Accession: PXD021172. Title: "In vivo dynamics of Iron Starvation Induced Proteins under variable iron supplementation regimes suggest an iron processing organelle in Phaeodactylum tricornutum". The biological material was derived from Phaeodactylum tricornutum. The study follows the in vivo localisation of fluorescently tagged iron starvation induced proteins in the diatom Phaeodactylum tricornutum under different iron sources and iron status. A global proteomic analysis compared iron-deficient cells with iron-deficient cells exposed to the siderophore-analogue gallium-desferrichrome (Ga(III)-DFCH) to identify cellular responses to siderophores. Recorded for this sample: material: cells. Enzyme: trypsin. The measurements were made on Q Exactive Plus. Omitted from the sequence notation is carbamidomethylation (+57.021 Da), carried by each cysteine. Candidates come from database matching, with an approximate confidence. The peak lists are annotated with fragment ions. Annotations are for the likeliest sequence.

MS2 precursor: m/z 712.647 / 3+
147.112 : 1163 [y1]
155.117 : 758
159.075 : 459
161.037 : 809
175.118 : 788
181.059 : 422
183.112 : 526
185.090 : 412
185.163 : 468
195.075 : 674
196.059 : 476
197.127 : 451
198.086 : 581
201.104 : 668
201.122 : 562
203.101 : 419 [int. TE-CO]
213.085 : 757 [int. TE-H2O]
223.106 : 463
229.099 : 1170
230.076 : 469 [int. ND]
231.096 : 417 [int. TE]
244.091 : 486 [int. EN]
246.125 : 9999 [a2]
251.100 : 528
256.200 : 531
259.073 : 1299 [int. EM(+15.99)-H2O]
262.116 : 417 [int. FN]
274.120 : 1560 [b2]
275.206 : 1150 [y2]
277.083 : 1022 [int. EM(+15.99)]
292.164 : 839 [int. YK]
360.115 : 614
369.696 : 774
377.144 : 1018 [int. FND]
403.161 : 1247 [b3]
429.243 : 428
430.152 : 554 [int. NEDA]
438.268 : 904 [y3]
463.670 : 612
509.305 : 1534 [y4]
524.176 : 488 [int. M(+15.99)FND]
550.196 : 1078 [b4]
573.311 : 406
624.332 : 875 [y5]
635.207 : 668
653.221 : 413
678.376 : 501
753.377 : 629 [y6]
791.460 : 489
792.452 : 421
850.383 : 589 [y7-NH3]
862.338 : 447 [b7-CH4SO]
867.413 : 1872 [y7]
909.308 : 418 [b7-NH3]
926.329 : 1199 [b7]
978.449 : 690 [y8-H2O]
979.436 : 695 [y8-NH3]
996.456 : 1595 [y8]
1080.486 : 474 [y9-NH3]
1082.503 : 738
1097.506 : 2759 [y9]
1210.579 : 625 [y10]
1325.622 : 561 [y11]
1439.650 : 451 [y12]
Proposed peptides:
1. CIEM(+15.99)FNDLTENEDAYKK	very high, 99%
Formula: C90H138N22O34S2
Monoisotopic mass: 2134.9187 Da
Matched intensity: 71%
Cleavages seen: 15 of 16
From protein: Heat shock protein 90 (Q5DK78)
Protein positions: 374-390
Precursor neutral mass: 2134.919 Da